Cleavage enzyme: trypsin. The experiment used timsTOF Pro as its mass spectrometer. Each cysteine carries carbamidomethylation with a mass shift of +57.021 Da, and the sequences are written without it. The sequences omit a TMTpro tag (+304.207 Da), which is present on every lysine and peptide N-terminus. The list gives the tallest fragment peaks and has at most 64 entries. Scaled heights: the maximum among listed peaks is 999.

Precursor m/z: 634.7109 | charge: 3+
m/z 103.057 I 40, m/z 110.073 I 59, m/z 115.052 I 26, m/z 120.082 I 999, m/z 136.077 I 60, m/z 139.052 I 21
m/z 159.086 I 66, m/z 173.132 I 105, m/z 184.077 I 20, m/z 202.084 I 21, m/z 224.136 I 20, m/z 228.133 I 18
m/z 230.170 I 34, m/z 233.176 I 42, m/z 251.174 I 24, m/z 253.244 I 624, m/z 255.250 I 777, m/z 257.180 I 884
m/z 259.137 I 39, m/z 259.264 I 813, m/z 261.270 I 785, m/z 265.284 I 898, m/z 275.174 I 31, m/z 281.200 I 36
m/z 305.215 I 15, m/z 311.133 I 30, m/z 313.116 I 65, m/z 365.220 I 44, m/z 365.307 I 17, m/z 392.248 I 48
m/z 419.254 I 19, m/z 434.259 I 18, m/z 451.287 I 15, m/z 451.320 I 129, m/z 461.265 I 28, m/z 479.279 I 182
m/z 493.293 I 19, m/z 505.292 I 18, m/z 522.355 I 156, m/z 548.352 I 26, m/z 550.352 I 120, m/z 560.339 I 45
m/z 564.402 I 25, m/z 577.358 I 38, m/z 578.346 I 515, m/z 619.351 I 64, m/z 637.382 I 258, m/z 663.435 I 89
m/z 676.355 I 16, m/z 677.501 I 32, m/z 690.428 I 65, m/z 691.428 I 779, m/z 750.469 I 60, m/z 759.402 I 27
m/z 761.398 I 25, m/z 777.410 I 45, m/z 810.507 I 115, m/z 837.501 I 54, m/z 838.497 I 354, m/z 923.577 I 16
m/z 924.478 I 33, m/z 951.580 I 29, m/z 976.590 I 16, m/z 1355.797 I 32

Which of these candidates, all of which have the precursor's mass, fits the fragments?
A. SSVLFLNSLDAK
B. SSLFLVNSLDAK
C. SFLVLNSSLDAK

Which one? A, SSVLFLNSLDAK.

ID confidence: 99%
What each peak is:
y1 +K: 451.320
y2 +A: 522.355
y3 +D: 637.382
y4 +L: 750.469
y5 +S: 837.501
y5++: 419.254
b1 +S: 392.248
b2 +S: 479.279
b3 +V: 578.346
b4 +L: 691.428
b5 +F: 838.497
b6 +L: 951.580
b2-H2O: 461.265
b3-H2O: 560.339
a2: 451.287
a3: 550.352
a4: 663.435
a5: 810.507
F immonium: 120.082
whole tag: 305.215